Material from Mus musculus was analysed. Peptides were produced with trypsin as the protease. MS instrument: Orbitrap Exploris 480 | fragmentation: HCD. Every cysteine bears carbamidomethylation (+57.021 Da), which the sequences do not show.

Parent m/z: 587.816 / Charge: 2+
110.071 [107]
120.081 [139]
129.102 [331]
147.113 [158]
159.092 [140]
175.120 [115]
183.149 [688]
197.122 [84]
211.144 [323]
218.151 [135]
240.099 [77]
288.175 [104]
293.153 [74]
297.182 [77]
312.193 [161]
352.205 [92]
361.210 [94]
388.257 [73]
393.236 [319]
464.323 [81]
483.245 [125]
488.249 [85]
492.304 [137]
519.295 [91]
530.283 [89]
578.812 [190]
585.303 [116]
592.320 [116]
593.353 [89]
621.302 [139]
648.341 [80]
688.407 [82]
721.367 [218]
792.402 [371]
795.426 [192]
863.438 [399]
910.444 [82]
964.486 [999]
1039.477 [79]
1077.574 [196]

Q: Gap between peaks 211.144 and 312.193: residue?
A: Gap 101.049: threonine (T), residue mass 101.048.

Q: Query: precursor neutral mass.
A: The value is 1173.617 Da, the product of (m/z − 1.00728) and 2.

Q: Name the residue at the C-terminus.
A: Arginine, written R.

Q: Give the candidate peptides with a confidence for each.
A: PLTAAEQAAFR
How sure: 99%
Lower-ranked matches: none close

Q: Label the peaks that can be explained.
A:
120.081: Imm-F
175.120: y1
183.149: a2
211.144: b2
312.193: b3
530.283: y10-H2O(2+)
578.812: prec-H2O(2+)
592.320: y5
721.367: y6
792.402: y7
863.438: y8
964.486: y9
1077.574: y10

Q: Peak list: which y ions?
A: y1, y5, y6, y7, y8, y9 and y10.

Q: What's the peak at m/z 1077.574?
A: m/z 1077.574, ion y10, the last 10 residues (LTAAEQAAFR), charge 1+.

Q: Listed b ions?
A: b2 and b3.